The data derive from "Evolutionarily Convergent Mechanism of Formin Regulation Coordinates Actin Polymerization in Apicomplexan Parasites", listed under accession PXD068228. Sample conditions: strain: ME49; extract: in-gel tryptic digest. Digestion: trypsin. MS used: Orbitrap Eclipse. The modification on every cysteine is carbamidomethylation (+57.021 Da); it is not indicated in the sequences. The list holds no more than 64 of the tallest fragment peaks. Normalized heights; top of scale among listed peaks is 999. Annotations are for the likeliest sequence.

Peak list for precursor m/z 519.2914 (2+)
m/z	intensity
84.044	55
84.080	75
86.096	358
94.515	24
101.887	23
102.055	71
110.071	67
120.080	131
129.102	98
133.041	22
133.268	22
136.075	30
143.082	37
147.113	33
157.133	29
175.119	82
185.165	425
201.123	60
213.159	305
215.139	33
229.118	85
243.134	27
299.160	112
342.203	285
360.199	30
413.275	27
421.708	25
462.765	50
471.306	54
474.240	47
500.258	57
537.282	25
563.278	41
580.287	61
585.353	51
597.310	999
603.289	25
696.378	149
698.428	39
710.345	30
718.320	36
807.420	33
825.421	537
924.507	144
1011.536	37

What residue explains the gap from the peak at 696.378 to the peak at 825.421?
The gap amounts to 129.043; the matching residue is glutamate (E) at residue mass 129.043.

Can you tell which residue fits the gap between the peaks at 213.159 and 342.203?
They sit 129.044 apart, and that matches glutamate (E) (residue mass 129.043).

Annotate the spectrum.
m/z 175.119: y1
m/z 500.258: y5
m/z 597.310: y6
m/z 299.160: y6^2
m/z 696.378: y7
m/z 825.421: y8
m/z 213.159: b2
m/z 342.203: b3
m/z 580.287: y6-17
m/z 185.165: a2
m/z 201.123: int(VE-28)
m/z 229.118: int(VE)
m/z 84.044: immonium E-18
m/z 86.096: immonium L/I
m/z 102.055: immonium E

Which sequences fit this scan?
IVEVPGGPNR
How sure: 99%
Not ruled out: none

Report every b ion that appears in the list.
b2 and b3.